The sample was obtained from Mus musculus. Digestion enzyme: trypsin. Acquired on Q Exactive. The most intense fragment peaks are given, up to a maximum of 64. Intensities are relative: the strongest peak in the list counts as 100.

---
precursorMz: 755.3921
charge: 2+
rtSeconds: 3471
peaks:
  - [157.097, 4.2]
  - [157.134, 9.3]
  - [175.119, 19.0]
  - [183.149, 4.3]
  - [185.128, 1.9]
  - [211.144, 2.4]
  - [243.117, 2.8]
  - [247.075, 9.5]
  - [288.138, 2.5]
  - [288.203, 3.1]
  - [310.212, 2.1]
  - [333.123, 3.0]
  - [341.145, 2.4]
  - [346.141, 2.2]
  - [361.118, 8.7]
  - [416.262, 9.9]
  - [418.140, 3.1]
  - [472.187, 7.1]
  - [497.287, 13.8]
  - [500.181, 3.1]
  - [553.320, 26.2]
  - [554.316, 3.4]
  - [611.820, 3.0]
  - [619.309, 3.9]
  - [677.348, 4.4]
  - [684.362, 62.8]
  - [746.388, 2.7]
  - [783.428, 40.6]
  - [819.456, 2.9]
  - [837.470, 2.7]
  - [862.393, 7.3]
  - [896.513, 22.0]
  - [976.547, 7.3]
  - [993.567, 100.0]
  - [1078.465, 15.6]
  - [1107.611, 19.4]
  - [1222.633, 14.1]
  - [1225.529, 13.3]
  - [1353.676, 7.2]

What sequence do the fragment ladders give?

The precursor's neutral mass is 1508.770 Da, given m/z 755.3921 and charge 2+.

y ions in order from the C-terminus, measured from water plus a proton (19.018):
y1 175.119: +156.101 = R
y2 288.203: +113.084 = L/I
y3 416.262: +128.059 = Q
y4 553.320: +137.058 = H
y5 684.362: +131.042 = M
y6 783.428: +99.066 = V
y7 896.513: +113.085 = L/I
y8 993.567: +97.054 = P
y9 1107.611: +114.044 = N
y10 1222.633: +115.022 = D
y11 1353.676: +131.043 = M
From the last y ion to the whole peptide (MH+): 156.10 = a gap consistent with R, or G + V

From a start of one proton (1.007), the b ions read from the N-terminal end:
b 157.097: +156.090 = a gap consistent with R, or G + V
b 288.138: +131.041 = M

Putting the steps together: <156.090>MDNPLVMHQLR. This is not a full sequence. L stands for leucine or isoleucine, which have the same mass.

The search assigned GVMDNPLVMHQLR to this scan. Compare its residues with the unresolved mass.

GV accounts for the 156.090 gap (calc. 156.090).
Its calculated mass is 1508.759 Da, and the precursor gives 1508.770.

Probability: 90%
Fragment annotation: y8 993.567, y5 684.362, y6 783.428, y4 553.320, y7 896.513, y9 1107.611, y1 175.119, y10 1222.633, y8++ 497.287, y3 416.262, int(MD) 247.075, int(MDN) 361.118, y8-NH3 976.547, y11 1353.676, y11++ 677.348, int(PL-CO) 183.149, b2 157.097, b5-NH3 500.181, y2 288.203, y10++ 611.820, precursor-H2O++ 746.388, b3 288.138, int(PL) 211.144, int(VMD) 346.141, int(PLV) 310.212